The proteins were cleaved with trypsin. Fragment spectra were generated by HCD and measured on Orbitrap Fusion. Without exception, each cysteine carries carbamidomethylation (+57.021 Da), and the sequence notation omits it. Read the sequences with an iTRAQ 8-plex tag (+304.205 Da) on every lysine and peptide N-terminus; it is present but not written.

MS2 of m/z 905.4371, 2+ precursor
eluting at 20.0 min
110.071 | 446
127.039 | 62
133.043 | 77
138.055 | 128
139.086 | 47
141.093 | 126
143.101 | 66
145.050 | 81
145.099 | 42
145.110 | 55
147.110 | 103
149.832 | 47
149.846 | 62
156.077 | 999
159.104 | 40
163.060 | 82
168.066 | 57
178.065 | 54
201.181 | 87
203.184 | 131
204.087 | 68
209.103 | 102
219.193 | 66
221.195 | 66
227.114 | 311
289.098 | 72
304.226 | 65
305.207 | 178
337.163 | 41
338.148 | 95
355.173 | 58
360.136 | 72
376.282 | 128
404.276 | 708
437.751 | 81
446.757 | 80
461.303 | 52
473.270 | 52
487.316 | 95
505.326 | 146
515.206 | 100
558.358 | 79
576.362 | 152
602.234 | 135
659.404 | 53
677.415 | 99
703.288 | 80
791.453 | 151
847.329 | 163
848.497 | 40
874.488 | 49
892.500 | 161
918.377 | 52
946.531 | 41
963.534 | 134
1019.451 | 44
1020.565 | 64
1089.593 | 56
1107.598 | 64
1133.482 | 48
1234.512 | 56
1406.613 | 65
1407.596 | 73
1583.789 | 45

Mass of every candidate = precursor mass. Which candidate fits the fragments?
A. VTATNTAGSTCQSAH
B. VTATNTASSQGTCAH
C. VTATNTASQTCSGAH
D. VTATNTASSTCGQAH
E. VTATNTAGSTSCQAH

Answer: E
The matched b and y ions number 19 for A, 15 for B, 15 for C, 16 for D and 21 for E.

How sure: 99%
Assigned peaks: H immonium 110.071 | C(cam) immonium 133.043 | y1 156.077 | y2-H2O 209.103 | y2 227.114 | int CQ 289.098 | y3-H2O 337.163 | y3-NH3 338.148 | y3 355.173 | int CQA 360.136 | a1 376.282 | b1 404.276 | b2-H2O 487.316 | b2 505.326 | y4 515.206 | b3-H2O 558.358 | b3 576.362 | y5 602.234 | b4-H2O 659.404 | b4 677.415 | y6 703.288 | b5 791.453 | y8 847.329 | b6-H2O 874.488 | b6 892.500 | y9 918.377 | b7-NH3 946.531 | b7 963.534 | b8 1020.565 | b9-H2O 1089.593 | b9 1107.598 | y11 1133.482 | y12 1234.512 | y14 1406.613 | b13 1583.789